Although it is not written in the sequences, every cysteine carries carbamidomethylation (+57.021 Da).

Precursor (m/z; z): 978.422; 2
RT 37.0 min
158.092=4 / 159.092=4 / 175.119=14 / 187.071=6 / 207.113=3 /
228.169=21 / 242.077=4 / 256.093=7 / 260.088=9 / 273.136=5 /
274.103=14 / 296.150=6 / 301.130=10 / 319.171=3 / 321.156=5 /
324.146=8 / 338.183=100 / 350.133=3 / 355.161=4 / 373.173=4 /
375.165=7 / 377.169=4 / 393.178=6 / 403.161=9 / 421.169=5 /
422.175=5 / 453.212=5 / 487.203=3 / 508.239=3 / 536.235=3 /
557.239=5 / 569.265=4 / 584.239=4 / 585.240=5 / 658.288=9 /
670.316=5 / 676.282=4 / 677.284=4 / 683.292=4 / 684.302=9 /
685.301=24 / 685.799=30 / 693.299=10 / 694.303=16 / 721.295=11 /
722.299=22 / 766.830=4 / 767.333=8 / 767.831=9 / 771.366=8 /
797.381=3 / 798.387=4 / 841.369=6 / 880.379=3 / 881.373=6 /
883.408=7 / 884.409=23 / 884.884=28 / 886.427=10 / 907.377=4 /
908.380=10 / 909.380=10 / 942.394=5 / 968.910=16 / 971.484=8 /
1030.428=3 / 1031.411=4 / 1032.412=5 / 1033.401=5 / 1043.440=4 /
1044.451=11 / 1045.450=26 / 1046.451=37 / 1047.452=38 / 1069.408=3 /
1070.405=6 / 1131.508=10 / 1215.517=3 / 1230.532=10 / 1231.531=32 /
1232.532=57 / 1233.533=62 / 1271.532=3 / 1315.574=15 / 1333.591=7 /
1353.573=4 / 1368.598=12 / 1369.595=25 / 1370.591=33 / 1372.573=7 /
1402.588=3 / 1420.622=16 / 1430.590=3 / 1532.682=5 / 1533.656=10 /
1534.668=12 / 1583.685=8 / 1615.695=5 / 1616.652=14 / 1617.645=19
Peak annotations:
b12-H2O 13C: 1370.591
b12-H2O: 1369.595
y12: 1420.622
y11-H2O: 1315.574
y1: 175.119
y10: 1131.508
b3: 260.088
y11-H2O++: 658.288
y7: 771.366
y9: 971.484
y13: 1583.685
y15-H2O++: 883.408
y11: 1333.591
y6: 670.316
b4: 373.173
b4-H2O: 355.161
b3-H2O: 242.077
y1-NH3: 158.092
y5: 569.265
immonium W: 159.092
b5: 536.235
y3: 319.171
y12-H2O: 1402.588
a5: 508.239
Best candidate: DGSLYSW(ox)CSLTTSYSGR
Reliability: strong
Competing matches: -
PTMs: oxidation on W7
Chemical formula: C83H122N22O31S
Calculated mass: 1954.8367 Da
Bond coverage: 11 of 16
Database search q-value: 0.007
Observed mass: 1954.829 Da
Order not fixed by the main ion series: D1-S3, S9-L10, S13-Y14, S15-G16

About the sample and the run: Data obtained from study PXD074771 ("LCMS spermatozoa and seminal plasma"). The material is from Equus caballus. Digest: trypsin. Fragmentation: HCD; instrument: Q Exactive HF.